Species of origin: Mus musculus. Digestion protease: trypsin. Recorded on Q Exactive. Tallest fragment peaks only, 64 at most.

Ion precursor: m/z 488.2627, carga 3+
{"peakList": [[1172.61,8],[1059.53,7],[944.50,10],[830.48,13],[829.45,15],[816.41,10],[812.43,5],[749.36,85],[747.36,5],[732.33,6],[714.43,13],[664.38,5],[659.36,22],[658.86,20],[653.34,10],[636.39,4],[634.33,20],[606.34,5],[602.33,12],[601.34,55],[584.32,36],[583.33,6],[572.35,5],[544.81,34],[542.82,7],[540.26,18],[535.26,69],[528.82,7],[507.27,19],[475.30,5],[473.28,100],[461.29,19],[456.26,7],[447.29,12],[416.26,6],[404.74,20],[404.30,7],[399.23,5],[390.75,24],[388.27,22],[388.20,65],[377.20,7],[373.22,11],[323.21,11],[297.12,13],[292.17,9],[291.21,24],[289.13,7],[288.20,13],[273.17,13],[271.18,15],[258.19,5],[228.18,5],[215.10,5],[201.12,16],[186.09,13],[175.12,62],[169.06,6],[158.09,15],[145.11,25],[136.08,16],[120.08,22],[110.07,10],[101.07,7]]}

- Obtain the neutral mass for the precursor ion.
  1461.766 Da = 3 × (m/z − 1.00728).

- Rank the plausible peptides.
    (itraq4)-QDFVDLQGQLR 0.99

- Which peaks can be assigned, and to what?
  immonium Q 101.07
immonium F 120.08
whole tag 145.11
y1-NH3 158.09
y1 175.12
internal-QG 186.09
internal-VD 215.10
y2-NH3 271.18
b1 273.17
y2 288.20
b2 388.20
y3-NH3 399.23
y3 416.26
y4-NH3 456.26
y4 473.28
a3 507.27
b3 535.26
y5-NH3 584.32
y5 601.34
a4 606.34
b4 634.33
y6 714.43
b5-NH3 732.33
b5 749.36
y7-NH3 812.43
y7 829.45
y10-H2O 1172.61